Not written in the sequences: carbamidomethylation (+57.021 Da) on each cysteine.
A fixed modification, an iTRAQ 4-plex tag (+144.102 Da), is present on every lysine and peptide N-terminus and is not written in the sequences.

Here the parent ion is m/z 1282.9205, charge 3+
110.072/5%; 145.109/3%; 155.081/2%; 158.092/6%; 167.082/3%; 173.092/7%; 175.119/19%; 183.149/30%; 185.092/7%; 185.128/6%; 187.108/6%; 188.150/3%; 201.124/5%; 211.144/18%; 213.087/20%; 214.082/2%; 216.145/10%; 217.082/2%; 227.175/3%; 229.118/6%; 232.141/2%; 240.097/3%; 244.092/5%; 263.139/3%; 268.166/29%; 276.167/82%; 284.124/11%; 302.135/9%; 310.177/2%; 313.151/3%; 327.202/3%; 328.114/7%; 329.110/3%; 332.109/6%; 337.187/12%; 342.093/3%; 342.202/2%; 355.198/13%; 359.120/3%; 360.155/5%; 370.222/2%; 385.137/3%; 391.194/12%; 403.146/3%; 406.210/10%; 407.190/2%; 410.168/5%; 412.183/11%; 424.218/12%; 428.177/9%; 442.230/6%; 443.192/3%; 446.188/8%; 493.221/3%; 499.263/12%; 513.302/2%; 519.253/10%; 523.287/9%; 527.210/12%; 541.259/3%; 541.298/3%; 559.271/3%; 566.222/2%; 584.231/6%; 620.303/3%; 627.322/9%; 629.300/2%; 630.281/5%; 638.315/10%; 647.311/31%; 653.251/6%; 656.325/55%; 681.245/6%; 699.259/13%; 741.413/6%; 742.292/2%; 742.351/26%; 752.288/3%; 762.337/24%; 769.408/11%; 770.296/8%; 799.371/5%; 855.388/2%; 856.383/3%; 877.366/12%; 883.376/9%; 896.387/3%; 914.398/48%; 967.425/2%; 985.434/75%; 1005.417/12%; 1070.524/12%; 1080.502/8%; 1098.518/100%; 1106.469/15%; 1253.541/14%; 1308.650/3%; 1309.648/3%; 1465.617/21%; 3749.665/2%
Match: APGEQDGDALPLGSSVDILATDDPDFTQDDQQDTR
Assignment confidence: confident, 99%
Calculated mass: 3845.7473 Da
Precursor error: -2.0 ppm
Matched intensity: 76%
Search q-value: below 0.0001
Source protein: DNA replication licensing factor MCM3 (Mcm3, P25206)
Taxon: Mus musculus
Observed mass: 3845.740 Da
Assignments:
145.109,intact tag
155.081,int(PG)
158.092,y1-NH3
173.092,int(AT)
175.119,y1
183.149,int(LP-CO)
185.092,int(DP-CO)
185.128,int(AL)
187.108,int(SV)
188.150,a1
201.124,int(DI-CO)
211.144,int(LP)
213.087,int(DP)
216.145,b1
217.082,int(TD)
227.175,int(IL)
229.118,int(DI)
244.092,int(QD)
268.166,int(PLG)
276.167,y2
284.124,int(PGE)
302.135,int(SVD)
328.114,int(DDP)
332.109,int(TDD)
342.202,int(DIL)
355.198,int(PLGS)
359.120,int(QDD)
360.155,int(PDF)
370.222,b3
391.194,y3
403.146,int(ATDD)
412.183,int(PGEQ)
442.230,int(PLGSS)
499.263,b4
519.253,y4
527.210,int(PGEQD)
541.298,int(PLGSSV)
584.231,int(PGEQDG)
627.322,b5
629.300,y5-H2O
630.281,y5-NH3
647.311,y5
742.351,b6
762.337,y6
799.371,b7
877.366,y7
896.387,b8-H2O
914.398,b8
967.425,b9-H2O
985.434,b9
1005.417,y8
1070.524,a10
1080.502,b10-H2O
1098.518,b10
1106.469,y9
1253.541,y10
1308.650,b12
1309.648,b12 isotope
1465.617,y12

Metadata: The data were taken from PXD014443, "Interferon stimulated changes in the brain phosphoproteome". Taxonomy: Mus musculus. Conditions of this sample: material: primary astrocytes; extract: singly phosphorylated peptides; fraction: 2. The protease used was trypsin. Acquired on Q Exactive.